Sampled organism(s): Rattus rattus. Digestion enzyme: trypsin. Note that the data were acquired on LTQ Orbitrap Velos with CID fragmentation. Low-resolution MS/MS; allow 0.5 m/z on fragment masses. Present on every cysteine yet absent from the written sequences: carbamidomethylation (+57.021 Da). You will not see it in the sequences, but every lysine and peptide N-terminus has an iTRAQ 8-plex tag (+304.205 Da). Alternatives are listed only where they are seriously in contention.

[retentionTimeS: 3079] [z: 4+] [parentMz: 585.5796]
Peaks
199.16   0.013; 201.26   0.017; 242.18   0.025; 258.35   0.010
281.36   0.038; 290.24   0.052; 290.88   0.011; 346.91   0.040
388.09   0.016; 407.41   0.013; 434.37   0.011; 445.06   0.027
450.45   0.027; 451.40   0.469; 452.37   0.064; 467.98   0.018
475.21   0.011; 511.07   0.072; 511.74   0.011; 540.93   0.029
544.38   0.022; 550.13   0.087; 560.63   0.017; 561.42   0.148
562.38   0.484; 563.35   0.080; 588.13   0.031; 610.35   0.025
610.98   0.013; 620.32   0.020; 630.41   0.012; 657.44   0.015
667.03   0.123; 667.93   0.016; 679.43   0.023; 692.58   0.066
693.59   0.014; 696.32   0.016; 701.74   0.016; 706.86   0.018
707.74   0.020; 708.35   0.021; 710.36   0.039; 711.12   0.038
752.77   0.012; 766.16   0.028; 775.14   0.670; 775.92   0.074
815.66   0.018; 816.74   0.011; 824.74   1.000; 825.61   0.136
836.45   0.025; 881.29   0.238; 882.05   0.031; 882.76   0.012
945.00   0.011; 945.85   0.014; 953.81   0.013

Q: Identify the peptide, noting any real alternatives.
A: EGESEINRISEVLQK
P(correct): 99%

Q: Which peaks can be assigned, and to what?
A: 290.24 y2++, 346.91 y3++, 451.40 y1, 452.37 y1 13C, 562.38 y2-NH3, 563.35 y2-NH3 13C, 610.35 b8++, 667.03 b9++, 692.58 y3, 693.59 y3 13C, 710.36 b10++, 775.14 b11++, 824.74 b12++, 836.45 b5, 881.29 b13++